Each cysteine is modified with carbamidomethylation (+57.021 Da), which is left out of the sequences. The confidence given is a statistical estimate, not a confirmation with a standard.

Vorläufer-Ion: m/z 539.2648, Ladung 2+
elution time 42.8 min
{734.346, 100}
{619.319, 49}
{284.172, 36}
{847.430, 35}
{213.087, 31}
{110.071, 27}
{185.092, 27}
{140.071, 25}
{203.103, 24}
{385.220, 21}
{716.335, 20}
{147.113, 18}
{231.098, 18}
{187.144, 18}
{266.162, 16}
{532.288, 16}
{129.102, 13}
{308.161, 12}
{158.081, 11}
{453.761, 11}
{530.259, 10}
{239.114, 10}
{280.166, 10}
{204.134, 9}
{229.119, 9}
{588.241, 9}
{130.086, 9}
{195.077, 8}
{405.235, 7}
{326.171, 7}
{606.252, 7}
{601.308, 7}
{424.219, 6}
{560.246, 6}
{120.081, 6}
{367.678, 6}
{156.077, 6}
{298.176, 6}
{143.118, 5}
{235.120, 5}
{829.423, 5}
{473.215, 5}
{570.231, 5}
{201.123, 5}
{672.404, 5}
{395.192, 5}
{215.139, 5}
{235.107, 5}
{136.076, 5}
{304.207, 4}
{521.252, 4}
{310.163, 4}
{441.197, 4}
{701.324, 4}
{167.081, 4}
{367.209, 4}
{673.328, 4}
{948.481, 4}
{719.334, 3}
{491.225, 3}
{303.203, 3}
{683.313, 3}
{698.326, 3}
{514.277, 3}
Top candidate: ETIDSFTHK
Reliability: 0.99
Close rivals: none in contention
Precursor mass error: +1.1 ppm
Share of listed intensity explained: 72%
Protein: Citrate synthase (GQ588_13900, A0A857DNS5)
Position in protein: 7-15
Order not fixed by the main ion series: none
Peak annotations:
147.113 y1
284.172 y2
385.220 y3
532.288 y4
619.319 y5
310.163 y5++
734.346 y6
367.678 y6++
847.430 y7
424.219 y7++
948.481 y8
231.098 b2
129.102 y1-H2O
130.086 y1-NH3
266.162 y2-H2O
367.209 y3-H2O
514.277 y4-H2O
601.308 y5-H2O
716.335 y6-H2O
829.423 y7-H2O
213.087 b2-H2O
326.171 b3-H2O
441.197 b4-H2O
203.103 a2
530.259 precursor-H2O++
187.144 int. TI-CO
201.123 int. ID-CO
215.139 int. TI
229.119 int. ID
235.107 int. SF
239.114 int. TH
473.215 int. SFTH
110.071 imm(H)
120.081 imm(F)

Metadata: The sample was sourced from Dehalobacter restrictus. Digestion was done with trypsin. Which instrument and fragmentation? Orbitrap Exploris 480 and HCD.